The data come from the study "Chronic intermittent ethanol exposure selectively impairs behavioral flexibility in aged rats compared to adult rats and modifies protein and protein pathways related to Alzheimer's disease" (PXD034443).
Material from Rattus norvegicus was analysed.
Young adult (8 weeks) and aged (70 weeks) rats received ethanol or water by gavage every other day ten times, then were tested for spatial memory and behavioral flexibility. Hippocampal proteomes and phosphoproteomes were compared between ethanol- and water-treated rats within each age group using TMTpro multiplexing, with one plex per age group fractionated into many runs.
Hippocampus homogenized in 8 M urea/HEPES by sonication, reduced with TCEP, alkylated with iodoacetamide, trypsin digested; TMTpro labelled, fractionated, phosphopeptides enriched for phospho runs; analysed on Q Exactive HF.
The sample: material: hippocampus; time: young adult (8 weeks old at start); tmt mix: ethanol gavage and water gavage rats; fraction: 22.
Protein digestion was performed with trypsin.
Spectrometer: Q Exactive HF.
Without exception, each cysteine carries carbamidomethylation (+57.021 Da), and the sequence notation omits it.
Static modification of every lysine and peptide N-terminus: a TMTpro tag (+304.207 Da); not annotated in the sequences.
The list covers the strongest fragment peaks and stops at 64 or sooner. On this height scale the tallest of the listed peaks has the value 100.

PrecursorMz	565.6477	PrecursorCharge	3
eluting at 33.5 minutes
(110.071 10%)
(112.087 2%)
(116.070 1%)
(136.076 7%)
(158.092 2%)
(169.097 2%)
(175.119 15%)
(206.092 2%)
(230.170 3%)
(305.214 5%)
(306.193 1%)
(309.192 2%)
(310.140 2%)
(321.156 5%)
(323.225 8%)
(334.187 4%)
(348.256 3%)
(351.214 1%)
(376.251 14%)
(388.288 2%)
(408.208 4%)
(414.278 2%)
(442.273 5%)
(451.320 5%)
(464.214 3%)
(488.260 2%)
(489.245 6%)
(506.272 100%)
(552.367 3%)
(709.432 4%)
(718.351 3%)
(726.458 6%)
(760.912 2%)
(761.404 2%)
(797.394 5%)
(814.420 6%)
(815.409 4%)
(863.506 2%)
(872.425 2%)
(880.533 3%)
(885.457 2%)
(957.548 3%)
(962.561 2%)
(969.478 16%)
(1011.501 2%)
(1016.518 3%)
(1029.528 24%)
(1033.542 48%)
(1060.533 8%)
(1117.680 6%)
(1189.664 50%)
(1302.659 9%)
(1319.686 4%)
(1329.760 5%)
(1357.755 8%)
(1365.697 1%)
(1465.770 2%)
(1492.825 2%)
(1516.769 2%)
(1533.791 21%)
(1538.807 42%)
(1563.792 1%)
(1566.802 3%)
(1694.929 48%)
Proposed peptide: APPRPGPPDPAYR (confidence 99%)
PTMs: only the fixed ones | Calculated monoisotopic mass: 1693.9225 Da | Precursor error: -0.7 ppm | Explained intensity: 60% | Bond coverage: 8 of 12 | From protein: Transmembrane protein 198 (Tmem198, A6JW38) | Taxon: Rattus norvegicus | Order not shown by the fragments: P2-R4, P8-D9, P10-A11
What each peak is: y_1 = 175.119, y_4 = 506.272, y_6 = 718.351, y_7 = 815.409, y_7++ = 408.208, y_8 = 872.425, y_9 = 969.478, y_12 = 1319.686, b_1 = 376.251, b_4 = 726.458, b_6 = 880.533, b_9 = 1189.664, b_11 = 1357.755, b_12++ = 760.912, y_1-NH3 = 158.092, y_2-NH3 = 321.156, y_4-H2O = 488.260, y_4-NH3 = 489.245, y_7-H2O = 797.394, y_12-NH3 = 1302.659, b_4-NH3 = 709.432, b_6-NH3 = 863.506, a_1 = 348.256, a_11 = 1329.760, prec = 1694.929, internal PA = 169.097, internal PPD = 310.140, internal PPR = 351.214, internal PGPPD = 464.214, Imm-R-NH3 = 112.087, Imm-Y = 136.076, whole tag = 305.214